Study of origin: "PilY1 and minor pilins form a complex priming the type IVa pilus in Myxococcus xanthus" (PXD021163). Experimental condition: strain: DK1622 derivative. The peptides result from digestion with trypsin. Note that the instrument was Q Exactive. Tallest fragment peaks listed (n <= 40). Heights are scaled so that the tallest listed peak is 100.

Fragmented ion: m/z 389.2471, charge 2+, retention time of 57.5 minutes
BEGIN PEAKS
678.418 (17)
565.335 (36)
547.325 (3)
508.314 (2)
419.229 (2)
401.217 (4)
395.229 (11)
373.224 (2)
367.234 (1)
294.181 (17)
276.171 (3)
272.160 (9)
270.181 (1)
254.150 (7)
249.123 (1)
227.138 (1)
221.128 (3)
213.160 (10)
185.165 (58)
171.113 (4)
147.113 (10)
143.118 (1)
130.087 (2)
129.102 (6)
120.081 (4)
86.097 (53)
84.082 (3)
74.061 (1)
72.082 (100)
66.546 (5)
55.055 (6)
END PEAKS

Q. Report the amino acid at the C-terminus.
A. K, that is, lysine.

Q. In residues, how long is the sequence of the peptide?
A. The peptide has 7 residues.

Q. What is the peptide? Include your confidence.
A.
1. VLGLTFK, 99%

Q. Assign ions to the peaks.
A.
- 147.113: y_1
- 294.181: y_2
- 395.229: y_3
- 508.314: y_4
- 565.335: y_5
- 678.418: y_6
- 213.160: b_2
- 270.181: b_3
- 129.102: y_1-18
- 130.087: y_1-17
- 276.171: y_2-18
- 547.325: y_5-18
- 185.165: a_2
- 143.118: int(LG-28)
- 171.113: int(LG)
- 221.128: int(TF-28)
- 249.123: int(TF)
- 254.150: int(GLT-18)
- 272.160: int(GLT)
- 419.229: int(GLTF)
- 72.082: imm. V
- 74.061: imm. T
- 84.082: imm. K-17
- 86.097: imm. L/I
- 120.081: imm. F

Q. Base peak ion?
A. What appears at m/z 72.082 is imm. V, namely the immonium ion of valine.

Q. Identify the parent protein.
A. Transcriptional regulator MrpC (mrpC, Q1D244), residues 158 to 164.

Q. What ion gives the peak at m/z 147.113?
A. For m/z 147.113, the assignment is y_1: the last residue (K), charge 1+.